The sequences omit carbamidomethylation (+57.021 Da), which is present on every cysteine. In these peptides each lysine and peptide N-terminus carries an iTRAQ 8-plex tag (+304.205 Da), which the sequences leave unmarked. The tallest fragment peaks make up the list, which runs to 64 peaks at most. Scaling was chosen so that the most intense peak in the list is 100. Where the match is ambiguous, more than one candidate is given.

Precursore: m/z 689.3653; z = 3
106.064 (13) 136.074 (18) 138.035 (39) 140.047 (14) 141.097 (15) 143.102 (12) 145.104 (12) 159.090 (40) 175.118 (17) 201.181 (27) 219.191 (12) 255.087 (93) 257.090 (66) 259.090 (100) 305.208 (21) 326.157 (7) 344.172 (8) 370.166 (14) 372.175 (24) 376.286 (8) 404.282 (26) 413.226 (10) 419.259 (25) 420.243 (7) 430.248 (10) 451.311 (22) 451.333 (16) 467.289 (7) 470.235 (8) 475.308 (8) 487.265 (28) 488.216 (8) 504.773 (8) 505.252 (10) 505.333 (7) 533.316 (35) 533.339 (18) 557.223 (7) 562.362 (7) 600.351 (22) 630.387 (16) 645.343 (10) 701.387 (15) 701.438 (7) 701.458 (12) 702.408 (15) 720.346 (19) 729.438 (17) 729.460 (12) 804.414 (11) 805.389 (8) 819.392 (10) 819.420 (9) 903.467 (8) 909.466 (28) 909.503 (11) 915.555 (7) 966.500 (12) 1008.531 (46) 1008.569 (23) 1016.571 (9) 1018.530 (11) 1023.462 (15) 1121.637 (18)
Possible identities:
1) VEPVWQGFVSQTNDR	strong, 90%
Chemical formula: C85[13C]7H140N25[15N]O28
Monoisotopic mass: 2065.0536 Da
Precursor error: +9.9 ppm
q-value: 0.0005
Precursor neutral mass: 2065.074 Da
Fragment assignments: imm(W) = 159.090, y1 = 175.118, a1 = 376.286, b1 = 404.282, y4-NH3 = 488.216, a2 = 505.333, b2 = 533.316, b3 = 630.387, b4 = 729.438, y7 = 819.392

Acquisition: Sample: Arachis hypogaea. Sample details: run type: fraction series; material: shell; extract: high-pH reversed-phase peptide fraction; itraq channels: mixed treatment conditions. Cleavage enzyme: trypsin. Instrument for these spectra: TripleTOF 5600.